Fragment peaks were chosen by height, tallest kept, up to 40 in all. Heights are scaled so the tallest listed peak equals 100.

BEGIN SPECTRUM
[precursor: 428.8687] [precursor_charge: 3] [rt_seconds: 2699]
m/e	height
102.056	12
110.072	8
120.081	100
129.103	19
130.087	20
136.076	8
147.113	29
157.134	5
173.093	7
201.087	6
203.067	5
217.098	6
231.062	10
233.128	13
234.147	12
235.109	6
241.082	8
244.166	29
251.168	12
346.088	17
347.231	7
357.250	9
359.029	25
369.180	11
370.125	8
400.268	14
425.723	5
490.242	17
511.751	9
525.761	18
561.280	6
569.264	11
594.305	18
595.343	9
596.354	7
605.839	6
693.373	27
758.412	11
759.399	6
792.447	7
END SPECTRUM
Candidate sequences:
- FDDDVVSRCTK | confident, 99%
Modifications: none
Elemental formula: C53H85N15O20S
Matched intensity: 53%
Protein: Ubiquitin carboxyl-terminal hydrolase 7 (Usp7, Q6A4J8)
Taxon: Mus musculus
Measured neutral mass: 1283.584 Da
Residues the ladder does not order: S7-T10
Ions assigned:
120.081 imm. F
147.113 y1
693.373 y6
130.087 y1-NH3
129.103 y1-H2O
594.305 y5
490.242 y4-NH3
346.088 int(DDD)
569.264 y10(2+)
231.062 int(DD)
511.751 y9(2+)
792.447 y7
235.109 a2
203.067 int(DD-CO)

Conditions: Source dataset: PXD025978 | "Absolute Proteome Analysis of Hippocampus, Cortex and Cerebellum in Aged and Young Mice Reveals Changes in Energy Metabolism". The sample analysed here came from Mus musculus. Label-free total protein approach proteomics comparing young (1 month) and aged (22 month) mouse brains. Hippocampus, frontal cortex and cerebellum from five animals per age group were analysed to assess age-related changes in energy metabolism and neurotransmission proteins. Sample conditions: strain: C57BL/10J; extract: SDS lysate, MED FASP LysC and trypsin digest. Digestion: trypsin. Spectra from Q Exactive HF, fragmentation method HCD.